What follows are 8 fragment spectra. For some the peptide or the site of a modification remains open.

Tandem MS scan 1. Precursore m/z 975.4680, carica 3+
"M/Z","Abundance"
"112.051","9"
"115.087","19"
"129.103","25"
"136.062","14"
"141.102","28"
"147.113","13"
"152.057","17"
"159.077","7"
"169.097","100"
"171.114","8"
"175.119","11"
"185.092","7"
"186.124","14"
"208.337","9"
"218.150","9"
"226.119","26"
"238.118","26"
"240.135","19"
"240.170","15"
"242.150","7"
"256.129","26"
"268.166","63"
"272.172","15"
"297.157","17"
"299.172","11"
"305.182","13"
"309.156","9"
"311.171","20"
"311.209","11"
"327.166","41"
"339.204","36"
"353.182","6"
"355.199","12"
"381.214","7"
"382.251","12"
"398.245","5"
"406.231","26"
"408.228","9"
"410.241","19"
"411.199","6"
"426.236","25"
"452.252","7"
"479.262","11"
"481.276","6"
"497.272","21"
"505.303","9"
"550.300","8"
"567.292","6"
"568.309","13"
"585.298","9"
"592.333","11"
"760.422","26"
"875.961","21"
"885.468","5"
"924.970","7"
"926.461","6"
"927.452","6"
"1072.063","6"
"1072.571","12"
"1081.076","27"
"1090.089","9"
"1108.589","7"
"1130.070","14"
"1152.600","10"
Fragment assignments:
* 147.113 = y1+
* 218.150 = y2+
* 305.182 = y3+
* 406.231 = y4+
* 505.303 = y5+
* 592.333 = y6+
* 760.422 = y8+
* 1072.571 = y11+
* 159.077 = b2+
* 256.129 = b3+
* 327.166 = b4+
* 426.236 = b5+
* 497.272 = b6+
* 568.309 = b7+
* 129.103 = y1-H2O+
* 924.970 = y18-H3PO4++
* 1130.070 = y22-H3PO4++
* 238.118 = b3-H2O+
* 309.156 = b4-H2O+
* 408.228 = b5-H2O+
* 479.262 = b6-H2O+
* 550.300 = b7-H2O+
* 926.461 = b19-H3PO4++
* 299.172 = a4+
* 240.135 = internal AAP
* 242.150 = internal AVA
* 268.166 = internal PAV
* 297.157 = internal APQ
* 339.204 = internal PAVA
* 355.199 = internal SPAV
* 410.241 = internal PAVAA
* 411.199 = internal PQAN
* 567.292 = internal PQANGV
Putative peptide: ASPAVAAPQANGVTT[Phospho]LS[Phospho]RPQSPASVTSAK
Reliability: very low
Could also be: ASPAVAAPQANGVT[Phospho]TLS[Phospho]RPQSPASVTSAK [very low]; ASPAVAAPQANGVT[Phospho]T[Phospho]LSRPQSPASVTSAK [very low]; ASPAVAAPQANGVTTLS[Phospho]RPQS[Phospho]PASVTSAK [very low]
The site of the modification is ambiguous.
Source protein: Uncharacterized protein (NCU02272, Q7S594)
Organism: Neurospora crassa

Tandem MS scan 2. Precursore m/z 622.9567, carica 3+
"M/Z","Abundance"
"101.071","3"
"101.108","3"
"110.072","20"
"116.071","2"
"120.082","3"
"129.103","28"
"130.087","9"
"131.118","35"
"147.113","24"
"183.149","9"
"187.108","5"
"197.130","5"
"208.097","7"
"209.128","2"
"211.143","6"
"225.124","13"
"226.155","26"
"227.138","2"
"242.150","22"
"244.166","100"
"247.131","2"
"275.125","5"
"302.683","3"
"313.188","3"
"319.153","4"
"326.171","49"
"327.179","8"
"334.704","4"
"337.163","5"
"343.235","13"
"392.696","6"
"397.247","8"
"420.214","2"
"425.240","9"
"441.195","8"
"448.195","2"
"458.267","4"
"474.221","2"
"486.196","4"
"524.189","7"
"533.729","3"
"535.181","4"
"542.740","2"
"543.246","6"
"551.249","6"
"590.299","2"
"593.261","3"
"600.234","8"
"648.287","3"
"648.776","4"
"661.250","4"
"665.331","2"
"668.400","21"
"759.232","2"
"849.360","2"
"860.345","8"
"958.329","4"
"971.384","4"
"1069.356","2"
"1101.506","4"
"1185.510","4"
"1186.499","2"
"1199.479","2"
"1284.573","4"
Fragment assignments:
* 147.113 = y1+
* 244.166 = y2+
* 343.235 = y3+
* 458.267 = y4+
* 668.400 = y6+
* 334.704 = y6++
* 242.150 = b2+
* 313.188 = b3+
* 1199.479 = b10+
* 600.234 = b10++
* 129.103 = y1-H2O+
* 130.087 = y1-NH3+
* 226.155 = y2-H2O+
* 227.138 = y2-NH3+
* 225.124 = b2-NH3+
* 392.696 = b7-H3PO4++
* 551.249 = b10-H3PO4++
* 590.299 = precursor-H3PO4+++
* 183.149 = internal PL-CO
* 197.130 = internal VP
* 211.143 = internal PL
* 247.131 = internal HH-CO
* 275.125 = internal HH
* 326.171 = internal DPL
* 337.163 = internal AQH
* 425.240 = internal PLDV
* 474.221 = internal AQHH
* 101.071 = immonium Q
* 101.108 = immonium K
* 110.072 = immonium H
Putative peptide: LQAQHHS[Phospho]MADPLDVPK
Reliability: very high
Intensity explained: 71%
Source protein: Succinate/fumarate mitochondrial transporter (NCU08561, Q7SAV0)
Organism: Neurospora crassa

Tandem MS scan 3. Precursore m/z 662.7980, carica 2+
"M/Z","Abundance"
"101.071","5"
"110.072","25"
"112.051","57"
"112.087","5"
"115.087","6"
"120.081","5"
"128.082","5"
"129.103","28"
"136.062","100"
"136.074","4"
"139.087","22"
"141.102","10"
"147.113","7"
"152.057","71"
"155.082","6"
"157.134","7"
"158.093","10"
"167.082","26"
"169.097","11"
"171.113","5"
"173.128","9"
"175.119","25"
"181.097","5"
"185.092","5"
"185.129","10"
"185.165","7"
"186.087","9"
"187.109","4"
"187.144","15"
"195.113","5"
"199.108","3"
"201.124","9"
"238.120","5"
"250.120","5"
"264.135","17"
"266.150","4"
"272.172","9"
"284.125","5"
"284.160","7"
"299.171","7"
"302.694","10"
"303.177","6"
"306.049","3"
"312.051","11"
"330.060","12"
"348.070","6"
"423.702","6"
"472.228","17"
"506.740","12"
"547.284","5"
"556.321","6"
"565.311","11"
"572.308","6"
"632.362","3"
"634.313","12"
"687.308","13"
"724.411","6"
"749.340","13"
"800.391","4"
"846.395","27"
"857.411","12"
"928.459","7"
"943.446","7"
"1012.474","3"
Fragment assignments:
* 175.119 = y1+
* 272.172 = y2+
* 547.284 = y5+
* 634.313 = y6+
* 749.340 = y7+
* 846.395 = y8+
* 423.702 = y8++
* 943.446 = y9+
* 472.228 = y9++
* 158.093 = y1-NH3+
* 1012.474 = y10-H3PO4+
* 506.740 = y10-H3PO4++
* 284.160 = b3-H3PO4+
* 187.144 = a2+
* 112.087 = immonium R-NH3
Putative peptide: TIS[Phospho]PPDSTSSPR
Reliability: high
Intensity explained: 22%
Source protein: UPF0132 domain-containing protein (NCU04413, Q7RZ61)
Organism: Neurospora crassa

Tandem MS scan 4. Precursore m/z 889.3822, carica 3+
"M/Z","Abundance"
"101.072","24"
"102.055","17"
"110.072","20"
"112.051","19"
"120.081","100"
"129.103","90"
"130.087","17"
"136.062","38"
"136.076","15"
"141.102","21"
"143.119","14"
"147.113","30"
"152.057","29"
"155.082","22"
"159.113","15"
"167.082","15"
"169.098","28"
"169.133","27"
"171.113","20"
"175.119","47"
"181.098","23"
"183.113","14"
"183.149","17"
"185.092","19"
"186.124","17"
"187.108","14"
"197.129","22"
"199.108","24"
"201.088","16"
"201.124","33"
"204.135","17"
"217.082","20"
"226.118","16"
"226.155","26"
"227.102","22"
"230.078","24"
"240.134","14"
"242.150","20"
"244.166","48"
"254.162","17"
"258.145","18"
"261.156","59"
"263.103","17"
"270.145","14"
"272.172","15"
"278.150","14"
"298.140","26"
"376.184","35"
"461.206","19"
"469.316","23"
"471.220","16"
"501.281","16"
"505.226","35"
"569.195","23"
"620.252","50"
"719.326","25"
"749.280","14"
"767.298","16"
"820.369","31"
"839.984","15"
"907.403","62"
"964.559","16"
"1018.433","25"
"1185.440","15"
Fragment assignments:
* 147.113 = y1+
* 204.135 = y2+
* 261.156 = y3+
* 376.184 = y4+
* 505.226 = y5+
* 620.252 = y6+
* 719.326 = y7+
* 820.369 = y8+
* 907.403 = y9+
* 186.124 = b2+
* 569.195 = b5+
* 767.298 = b7+
* 129.103 = y1-H2O+
* 130.087 = y1-NH3+
* 187.108 = y2-NH3+
* 169.098 = b2-NH3+
* 471.220 = b5-H3PO4+
* 1185.440 = b11-H2O+
* 230.078 = internal DGG
* 461.206 = internal PTFD
* 101.072 = immonium Q
* 102.055 = immonium E
* 120.081 = immonium F
Putative peptide: KGSDT[Phospho]PTFDSSVTDLQSTVDEDGGK
Reliability: low
Could also be: KGS[Phospho]DTPTFDSSVTDLQSTVDEDGGK [low]
The site of the modification is ambiguous.
Source protein: LIM zinc-binding domain-containing protein (NCU06668, Q1K6Y8)
Organism: Neurospora crassa

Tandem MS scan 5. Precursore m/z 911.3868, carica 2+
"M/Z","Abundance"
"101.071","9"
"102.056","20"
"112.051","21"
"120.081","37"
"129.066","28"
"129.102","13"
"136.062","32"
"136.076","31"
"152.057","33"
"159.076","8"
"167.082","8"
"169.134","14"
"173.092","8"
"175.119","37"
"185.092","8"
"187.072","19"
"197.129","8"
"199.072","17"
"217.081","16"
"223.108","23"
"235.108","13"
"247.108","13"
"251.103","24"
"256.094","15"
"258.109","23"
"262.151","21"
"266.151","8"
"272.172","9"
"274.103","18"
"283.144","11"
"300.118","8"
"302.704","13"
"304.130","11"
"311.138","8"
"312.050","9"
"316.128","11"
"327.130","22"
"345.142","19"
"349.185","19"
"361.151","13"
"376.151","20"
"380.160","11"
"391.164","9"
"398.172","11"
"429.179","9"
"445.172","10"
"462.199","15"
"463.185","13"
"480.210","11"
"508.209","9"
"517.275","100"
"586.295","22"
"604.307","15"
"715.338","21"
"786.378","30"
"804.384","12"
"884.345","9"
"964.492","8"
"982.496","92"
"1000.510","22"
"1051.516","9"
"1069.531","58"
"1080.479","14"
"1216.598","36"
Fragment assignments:
* 175.119 = y1+
* 262.151 = y2+
* 349.185 = y3+
* 517.275 = y5+
* 884.345 = y8+
* 1080.479 = y10+
* 129.066 = b2+
* 258.109 = b3+
* 345.142 = b4+
* 508.209 = b5+
* 586.295 = y6-H3PO4+
* 715.338 = y7-H3PO4+
* 786.378 = y8-H3PO4+
* 982.496 = y10-H3PO4+
* 1069.531 = y11-H3PO4+
* 1216.598 = y12-H3PO4+
* 327.130 = b4-H2O+
* 101.071 = a2+
* 480.210 = a5+
* 159.076 = internal AS
* 167.082 = internal SP-H2O
* 169.134 = internal PV-CO
* 185.092 = internal SP
* 187.072 = internal GE
* 197.129 = internal PV
* 199.072 = internal ES-H2O
* 217.081 = internal ES
* 223.108 = internal SY-CO
* 235.108 = internal FS
* 251.103 = internal SY
* 256.094 = internal GES-H2O
* 274.103 = internal GES
* 283.144 = internal YF-CO
* 311.138 = internal YF
* 380.160 = internal SYF-H2O
* 398.172 = internal SYF
* 102.056 = immonium E
* 120.081 = immonium F
* 136.076 = immonium Y
Putative peptide: AGESYFSPVAES[Phospho]PASSR
Reliability: very high
Intensity explained: 72%
Source protein: Rho guanyl nucleotide exchange factor (cdc24, Q7S4Y3)
Organism: Neurospora crassa

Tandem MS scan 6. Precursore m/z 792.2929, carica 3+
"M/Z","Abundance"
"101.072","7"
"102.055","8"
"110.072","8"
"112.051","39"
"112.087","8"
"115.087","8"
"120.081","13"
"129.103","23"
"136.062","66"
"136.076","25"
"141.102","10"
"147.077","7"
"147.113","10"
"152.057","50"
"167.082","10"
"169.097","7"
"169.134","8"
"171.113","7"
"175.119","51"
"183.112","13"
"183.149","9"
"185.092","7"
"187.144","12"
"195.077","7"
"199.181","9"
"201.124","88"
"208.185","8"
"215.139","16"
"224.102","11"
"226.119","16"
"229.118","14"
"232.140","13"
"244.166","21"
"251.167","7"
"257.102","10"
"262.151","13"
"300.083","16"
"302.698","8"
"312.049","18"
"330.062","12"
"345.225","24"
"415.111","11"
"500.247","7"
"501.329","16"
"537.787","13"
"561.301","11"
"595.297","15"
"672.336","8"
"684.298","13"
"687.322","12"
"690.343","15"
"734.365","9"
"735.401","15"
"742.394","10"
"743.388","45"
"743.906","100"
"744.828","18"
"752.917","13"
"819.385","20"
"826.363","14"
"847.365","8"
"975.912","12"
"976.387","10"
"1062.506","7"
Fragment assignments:
* 175.119 = y1+
* 232.140 = y2+
* 345.225 = y3+
* 561.301 = y5+
* 690.343 = y6+
* 819.385 = y7+
* 500.247 = b4+
* 672.336 = y6-H2O+
* 684.298 = b6-H3PO4+
* 847.365 = b7-H3PO4+
* 102.055 = immonium E
* 112.087 = immonium R-NH3
* 136.076 = immonium Y
Putative peptide: RDLDS[Phospho]DYDS[Phospho]DDVEETDIGR
Reliability: high
Could also be: RDLDS[Phospho]DY[Phospho]DSDDVEETDIGR [very low]
The site of the modification is ambiguous.
Intensity explained: 19%
Source protein: Small nucleolar ribonucleoprotein complex subunit Utp14 (NCU07058, Q7S5V9)
Organism: Neurospora crassa

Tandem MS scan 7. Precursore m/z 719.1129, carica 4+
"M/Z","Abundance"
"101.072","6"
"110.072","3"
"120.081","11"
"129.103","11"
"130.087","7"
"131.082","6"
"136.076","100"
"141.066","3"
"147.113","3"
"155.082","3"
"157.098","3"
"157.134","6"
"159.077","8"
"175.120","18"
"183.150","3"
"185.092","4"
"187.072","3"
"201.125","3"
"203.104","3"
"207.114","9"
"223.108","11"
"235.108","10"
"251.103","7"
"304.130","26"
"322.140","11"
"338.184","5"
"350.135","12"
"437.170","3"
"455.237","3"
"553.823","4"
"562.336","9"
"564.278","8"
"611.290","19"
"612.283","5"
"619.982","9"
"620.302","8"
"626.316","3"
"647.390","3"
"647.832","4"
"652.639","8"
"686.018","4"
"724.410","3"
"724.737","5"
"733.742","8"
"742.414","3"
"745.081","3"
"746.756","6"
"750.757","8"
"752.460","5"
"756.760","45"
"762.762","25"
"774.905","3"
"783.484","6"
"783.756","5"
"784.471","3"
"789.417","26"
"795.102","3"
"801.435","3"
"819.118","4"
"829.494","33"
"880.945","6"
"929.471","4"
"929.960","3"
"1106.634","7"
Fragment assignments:
* 175.120 = y1+
* 783.484 = y7+
* 562.336 = y10++
* 647.390 = y12++
* 752.460 = y14++
* 829.494 = y16++
* 789.417 = y23+++
* 159.077 = b2+
* 322.140 = b3+
* 1106.634 = y10-NH3+
* 553.823 = y10-NH3++
* 141.066 = b2-H2O+
* 304.130 = b3-H2O+
* 131.082 = a2+
* 155.082 = internal PG
* 157.098 = internal PS-CO
* 185.092 = internal PS
* 187.072 = internal AD
* 201.125 = internal VT
* 207.114 = internal YA-CO
* 223.108 = internal SY-CO
* 235.108 = internal YA
* 251.103 = internal SY
* 350.135 = internal YAD
* 437.170 = internal SYAD
* 455.237 = internal PGSGR
* 136.076 = immonium Y
Putative peptide: ASYADPGSGRSS[Phospho]PGPLAVPSRPVTPTLR
Reliability: moderate
Could also be: ASYADPGS[Phospho]GRSSPGPLAVPSRPVTPTLR [very low]; ASYADPGSGRS[Phospho]SPGPLAVPSRPVTPTLR [very low]
The site of the modification is ambiguous.
Source protein: alpha-1,3-glucan synthase (NCU08132, Q7S4J9)
Organism: Neurospora crassa

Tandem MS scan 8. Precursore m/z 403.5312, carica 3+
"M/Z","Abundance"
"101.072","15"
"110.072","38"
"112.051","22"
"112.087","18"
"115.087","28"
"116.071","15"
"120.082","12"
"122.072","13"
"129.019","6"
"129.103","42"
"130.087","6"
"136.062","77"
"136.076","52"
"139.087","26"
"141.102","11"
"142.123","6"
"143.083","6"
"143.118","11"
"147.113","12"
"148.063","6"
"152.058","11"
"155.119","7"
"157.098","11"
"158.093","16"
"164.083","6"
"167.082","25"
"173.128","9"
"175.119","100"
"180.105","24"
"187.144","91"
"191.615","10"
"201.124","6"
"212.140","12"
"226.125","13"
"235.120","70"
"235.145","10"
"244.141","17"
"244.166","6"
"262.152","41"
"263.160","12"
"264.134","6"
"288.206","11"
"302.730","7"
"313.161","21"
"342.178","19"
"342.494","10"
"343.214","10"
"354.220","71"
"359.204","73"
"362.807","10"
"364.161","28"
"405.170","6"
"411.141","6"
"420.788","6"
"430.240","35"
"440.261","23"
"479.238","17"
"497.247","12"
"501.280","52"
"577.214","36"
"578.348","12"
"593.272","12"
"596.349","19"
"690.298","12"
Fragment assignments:
* 175.119 = y1+
* 262.152 = y2+
* 359.204 = y3+
* 180.105 = y3++
* 430.240 = y4+
* 501.280 = y5+
* 244.141 = b2+
* 411.141 = b3+
* 158.093 = y1-NH3+
* 342.178 = y3-NH3+
* 596.349 = y6-H2O+
* 313.161 = b3-H3PO4+
* 497.247 = b5-H3PO4+
* 577.214 = b5-H2O+
* 690.298 = b6-H2O+
* 112.087 = immonium R-NH3
Putative peptide: SRS[Phospho]PSLAAPSR
Reliability: high
Intensity explained: 35%
Source protein: Glucan 1, 4-alpha-glucosidase (NCU01085, Q1K887)
Organism: Neurospora crassa

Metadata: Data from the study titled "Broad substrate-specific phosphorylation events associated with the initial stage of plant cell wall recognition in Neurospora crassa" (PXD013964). Organism of origin: Neurospora crassa. Peptides were generated by digestion with trypsin. Instrument: Q Exactive.